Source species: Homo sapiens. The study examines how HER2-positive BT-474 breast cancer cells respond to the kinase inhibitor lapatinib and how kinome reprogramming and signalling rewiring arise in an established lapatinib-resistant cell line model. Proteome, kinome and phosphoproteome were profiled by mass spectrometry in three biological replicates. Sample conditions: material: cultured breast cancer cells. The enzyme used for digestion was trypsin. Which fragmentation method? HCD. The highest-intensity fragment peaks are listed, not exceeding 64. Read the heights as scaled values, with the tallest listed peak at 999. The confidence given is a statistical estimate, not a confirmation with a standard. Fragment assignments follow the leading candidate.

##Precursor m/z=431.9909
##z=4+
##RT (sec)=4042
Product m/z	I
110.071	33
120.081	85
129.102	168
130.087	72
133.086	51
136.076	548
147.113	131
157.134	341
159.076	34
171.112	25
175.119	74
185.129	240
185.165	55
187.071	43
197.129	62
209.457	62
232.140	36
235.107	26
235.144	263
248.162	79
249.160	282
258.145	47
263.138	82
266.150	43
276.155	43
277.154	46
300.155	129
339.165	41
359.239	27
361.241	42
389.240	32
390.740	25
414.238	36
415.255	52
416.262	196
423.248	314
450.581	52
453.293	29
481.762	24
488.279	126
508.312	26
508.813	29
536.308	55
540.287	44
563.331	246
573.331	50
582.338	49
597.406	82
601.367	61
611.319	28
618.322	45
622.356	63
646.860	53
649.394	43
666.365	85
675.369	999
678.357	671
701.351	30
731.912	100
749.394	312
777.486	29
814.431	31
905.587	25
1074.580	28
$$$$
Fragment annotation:
* 147.113 = y1 +K
* 276.155 = y2 +E
* 389.240 = y3 +L
* 536.308 = y4 +F
* 649.394 = y5 +I
* 777.486 = y6 +K
* 905.587 = y7 +K
* 453.293 = y7++
* 582.338 = y9++ +EE
* 646.860 = y10++ +E
* 675.369 = y11++ +G
* 450.581 = y11+++
* 731.912 = y12++ +I
* 488.279 = y12+++
* 263.138 = b2 +VY
* 129.102 = y1-H2O
* 130.087 = y1-NH3
* 258.145 = y2-H2O
* 508.813 = y8-H2O++
* 573.331 = y9-H2O++
* 666.365 = y11-H2O++
* 235.144 = a2
* 159.076 = internal GE-CO
* 171.112 = internal IG
* 187.071 = internal GE
* 249.160 = internal YI-CO
* 277.154 = internal YI
* 300.155 = internal IGE
* 120.081 = F immonium
* 136.076 = Y immonium
Best hit: VYIGEEEKKIFLEK - 0.99
Modified residues: none
Elemental formula: C81H129N17O24
Monoisotopic mass: 1723.9396 Da
From protein: Phosphatidylinositol 5-phosphate 4-kinase type-2 gamma (PIP4K2C, Q8TBX8)
Residues: 252-265
Protein's organism: Homo sapiens